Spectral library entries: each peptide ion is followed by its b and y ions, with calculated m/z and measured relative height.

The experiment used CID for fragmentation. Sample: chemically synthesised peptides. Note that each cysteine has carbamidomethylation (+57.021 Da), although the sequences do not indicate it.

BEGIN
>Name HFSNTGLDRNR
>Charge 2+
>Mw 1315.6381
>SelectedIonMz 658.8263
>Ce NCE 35
285.13	33 b2
289.16	40 y2
294.13	1 b5++
322.64	1 b6++
337.19	1 y5++
365.70	1 y6++
372.17	3 b3
379.19	1 b7++
416.23	3 y7++
436.70	1 b8++
445.26	63 y3
473.25	5 y8++
486.21	8 b4
516.76	21 y9++
560.29	7 y4
571.77	6 b10++
587.26	8 b5
590.30	29 y10++
644.28	14 b6
673.37	1 y5
730.40	3 y6
757.36	7 b7
831.44	5 y7
872.39	100 b8
945.49	2 y8
1028.49	7 b9
1032.52	6 y9
1142.53	15 b10
1179.59	1 y10
END

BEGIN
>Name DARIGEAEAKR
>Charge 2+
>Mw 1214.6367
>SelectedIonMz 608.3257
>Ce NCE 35
175.12	3 y1
187.07	2 b2
257.14	1 b5++
303.21	1 y2
343.17	10 b3
352.19	1 y6++
357.18	1 b7++
374.25	1 y3
437.24	12 y8++
456.26	1 b4
457.22	3 b9++
503.29	1 y4
513.28	2 b5
515.29	2 y9++
521.27	1 b10++
550.81	100 y10++
574.33	2 y5
642.32	1 b6
703.37	1 y6
713.36	1 b7
760.39	3 y7
842.40	2 b8
873.48	11 y8
913.44	1 b9
1029.58	1 y9
1041.53	9 b10
1100.62	1 y10
END

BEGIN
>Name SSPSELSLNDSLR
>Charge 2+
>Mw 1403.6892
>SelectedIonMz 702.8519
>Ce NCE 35
272.12	1 b3
288.20	1 y2
359.16	1 b4
359.20	1 y6++
375.24	4 y3
402.71	1 y7++
459.26	1 y8++
488.20	3 b5
490.26	3 y4
523.78	1 y9++
567.29	1 y10++
601.28	7 b6
604.30	13 y5
615.82	100 y11++
659.34	2 y12++
688.31	5 b7
717.39	9 y6
801.40	4 b8
804.42	25 y7
915.44	2 b9
917.51	13 y8
1030.47	3 b10
1046.55	2 y9
1117.50	1 b11
1133.58	2 y10
1230.58	5 b12
1230.63	5 y11
END

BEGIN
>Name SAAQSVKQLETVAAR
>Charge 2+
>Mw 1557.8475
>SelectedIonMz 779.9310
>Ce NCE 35
230.11	1 b3
246.16	3 y2
317.19	7 y3
358.17	3 b4
380.22	1 y7++
416.26	5 y4
444.25	1 y8++
445.20	3 b5
457.26	1 b9++
508.30	5 y9++
517.31	23 y5
544.27	6 b6
557.83	3 y10++
572.30	1 b11++
601.35	7 y11++
646.35	24 y6
657.36	5 b13++
665.38	11 y12++
672.37	3 b7
692.88	1 b14++
700.90	39 y13++
736.41	4 y14++
759.44	38 y7
800.43	10 b8
887.49	70 y8
913.51	8 b9
1015.59	100 y9
1042.55	10 b10
1114.66	27 y10
1143.60	2 b11
1201.69	38 y11
1242.67	6 b12
1313.71	3 b13
1329.75	3 y12
1384.74	3 b14
1400.79	1 y13
END

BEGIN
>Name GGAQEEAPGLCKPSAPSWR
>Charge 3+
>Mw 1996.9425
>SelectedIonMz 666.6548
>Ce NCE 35
186.09	1 b3
273.15	1 y4++
308.66	1 y5++
314.15	7 b4
352.18	1 y6++
361.20	1 y2
400.71	4 y7++
443.19	9 b5
448.23	1 y3
464.75	8 y8++
544.77	8 y9++
545.28	11 y4
572.23	10 b6
599.78	7 b12++
601.31	3 y10++
616.32	2 y5
629.82	6 y11++
643.27	23 b7
648.31	2 b13++
678.35	65 y12++
691.82	1 b14++
703.35	2 y6
713.87	70 y13++
727.34	3 b15++
740.32	1 b8
775.87	1 b16++
778.39	81 y14++
797.34	1 b9
800.40	25 y7
842.91	100 y15++
906.94	8 y16++
910.43	4 b10
912.42	1 b18++
928.50	1 y8
942.46	1 y17++
970.97	1 y18++
1070.46	3 b11
1088.53	1 y9
1198.55	1 b12
1201.61	1 y10
1382.64	1 b14
1426.73	1 y13
1453.67	1 b15
END

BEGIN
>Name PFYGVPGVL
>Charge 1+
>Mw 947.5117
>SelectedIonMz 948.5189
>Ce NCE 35
288.19	1 y3
385.24	64 y4
408.19	7 b3
465.21	27 b4
484.31	2 y5
541.33	1 y6
564.28	100 b5
661.33	7 b6
704.40	9 y7
718.36	11 b7
817.42	75 b8
851.47	1 y8
END

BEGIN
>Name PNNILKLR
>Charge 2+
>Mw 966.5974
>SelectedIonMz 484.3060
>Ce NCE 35
175.12	14 y1
212.10	28 b2
265.19	1 y4++
288.20	23 y2
321.74	1 y5++
326.15	34 b3
378.76	8 y6++
397.25	4 b7++
416.30	34 y3
435.78	47 y7++
439.23	28 b4
529.38	100 y4
552.31	9 b5
642.47	32 y5
680.41	5 b6
756.51	61 y6
793.49	8 b7
870.55	18 y7
END

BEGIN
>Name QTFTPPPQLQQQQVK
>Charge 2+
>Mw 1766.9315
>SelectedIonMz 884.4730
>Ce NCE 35
246.18	1 y2
374.24	1 y3
377.18	1 b3
436.25	1 y7++
478.23	7 b4
500.28	1 y8++
502.30	1 y4
548.81	3 y9++
575.28	1 b5
597.34	6 y10++
630.36	2 y5
645.86	100 y11++
672.34	1 b6
696.39	9 y12++
758.42	4 y6
769.92	2 y13++
820.44	1 y14++
871.50	3 y7
897.45	1 b8
999.56	1 y8
1010.53	1 b9
1096.61	5 y9
1138.59	1 b10
1193.66	11 y10
1266.65	1 b11
1290.72	48 y11
1391.76	4 y12
1394.71	1 b12
1522.76	1 b13
1538.83	1 y13
1621.83	1 b14
1639.88	1 y14
END

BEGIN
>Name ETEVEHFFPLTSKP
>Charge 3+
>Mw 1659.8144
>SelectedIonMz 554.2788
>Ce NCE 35
166.10	1 y3++
216.63	4 y4++
231.10	1 b2
244.17	2 y2
321.69	100 y6++
331.20	6 y3
360.14	1 b3
363.16	1 b6++
395.23	5 y7++
432.25	38 y4
459.21	1 b4
510.23	9 b8++
537.29	8 y9++
545.33	25 y5
558.75	1 b9++
588.25	1 b5
601.81	47 y10++
615.30	1 b10++
642.38	92 y6
651.35	14 y11++
665.82	1 b11++
709.34	1 b12++
715.87	12 y12++
725.31	1 b6
766.39	1 y13++
773.38	9 b13++
789.45	2 y7
872.38	1 b7
936.52	1 y8
1019.45	3 b8
1229.58	1 b10
1330.63	1 b11
1417.66	1 b12
END

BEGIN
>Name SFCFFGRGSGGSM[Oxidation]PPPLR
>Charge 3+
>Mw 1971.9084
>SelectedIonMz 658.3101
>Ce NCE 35
235.11	7 b2
288.20	6 y2
290.18	27 y5++
363.70	11 y6++
385.26	5 y3
395.14	8 b3
407.22	4 y7++
451.70	4 b7++
480.21	12 b8++
482.31	17 y4
536.27	34 y11++
542.21	14 b4
552.24	9 b10++
579.36	100 y5
580.75	69 b11++
614.32	26 y12++
624.27	14 b12++
642.83	44 y13++
689.28	42 b5
697.78	49 b13++
716.36	37 y14++
726.40	14 y6
746.30	14 b6
746.31	14 b14++
789.90	62 y15++
813.43	26 y7
843.36	18 b16++
869.91	28 y16++
870.45	42 y8
899.91	11 b17++
902.40	14 b7
927.47	9 y9
943.45	9 y17++
959.42	11 b8
1014.50	4 y10
1046.45	4 b9
1071.53	9 y11
1103.47	5 b10
1160.49	8 b11
1227.63	1 y12
1247.53	5 b12
1394.56	6 b13
END